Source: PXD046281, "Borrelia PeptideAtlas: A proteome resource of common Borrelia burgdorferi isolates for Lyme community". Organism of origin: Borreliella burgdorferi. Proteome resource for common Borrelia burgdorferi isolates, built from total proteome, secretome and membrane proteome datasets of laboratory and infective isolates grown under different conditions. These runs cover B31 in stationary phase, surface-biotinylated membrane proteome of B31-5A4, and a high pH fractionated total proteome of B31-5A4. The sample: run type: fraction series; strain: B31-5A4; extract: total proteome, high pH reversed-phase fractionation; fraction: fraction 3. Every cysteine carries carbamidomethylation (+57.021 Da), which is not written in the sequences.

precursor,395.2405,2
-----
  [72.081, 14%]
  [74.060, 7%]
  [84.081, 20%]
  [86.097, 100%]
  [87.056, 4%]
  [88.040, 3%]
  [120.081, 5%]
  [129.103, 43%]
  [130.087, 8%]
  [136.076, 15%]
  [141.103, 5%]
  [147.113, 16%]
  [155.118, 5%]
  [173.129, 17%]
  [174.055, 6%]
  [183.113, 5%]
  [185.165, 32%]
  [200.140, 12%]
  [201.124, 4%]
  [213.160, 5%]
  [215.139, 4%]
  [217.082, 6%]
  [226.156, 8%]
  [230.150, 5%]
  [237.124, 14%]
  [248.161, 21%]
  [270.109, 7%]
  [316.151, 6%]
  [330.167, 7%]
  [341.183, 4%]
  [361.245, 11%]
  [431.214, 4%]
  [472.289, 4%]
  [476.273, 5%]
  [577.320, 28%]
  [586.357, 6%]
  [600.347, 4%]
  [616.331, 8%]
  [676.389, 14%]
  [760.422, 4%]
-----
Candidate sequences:
1. ITVN[+0.9840]ITK [0.99]
Modified residues: deamidation on N4
Molecular formula: C35H64N8O12
Mass error: +2.6 ppm
Bonds covered: 6 of 6
Residues the ladder does not order: none
Peak annotations:
-----
  [72.081, 14%] "imm. V"
  [74.060, 7%] "imm. T"
  [84.081, 20%] "imm. K-17"
  [86.097, 100%] "imm. L/I"
  [87.056, 4%] "none"
  [88.040, 3%] "none"
  [120.081, 5%] "none"
  [129.103, 43%] "y(1)-18"
  [130.087, 8%] "y(1)-17"
  [136.076, 15%] "none"
  [141.103, 5%] "none"
  [147.113, 16%] "y(1)"
  [155.118, 5%] "none"
  [173.129, 17%] "none"
  [174.055, 6%] "none"
  [183.113, 5%] "none"
  [185.165, 32%] "none"
  [200.140, 12%] "none"
  [201.124, 4%] "none"
  [213.160, 5%] "none"
  [215.139, 4%] "b(2)"
  [217.082, 6%] "none"
  [226.156, 8%] "none"
  [230.150, 5%] "y(2)-18"
  [237.124, 14%] "none"
  [248.161, 21%] "y(2)"
  [270.109, 7%] "none"
  [316.151, 6%] "int. TVN[+0.9840]"
  [330.167, 7%] "int. N[+0.9840]IT"
  [341.183, 4%] "none"
  [361.245, 11%] "y(3)"
  [431.214, 4%] "none"
  [472.289, 4%] "none"
  [476.273, 5%] "y(4)"
  [577.320, 28%] "none"
  [586.357, 6%] "none"
  [600.347, 4%] "none"
  [616.331, 8%] "none"
  [676.389, 14%] "y(6)"
  [760.422, 4%] "none"
-----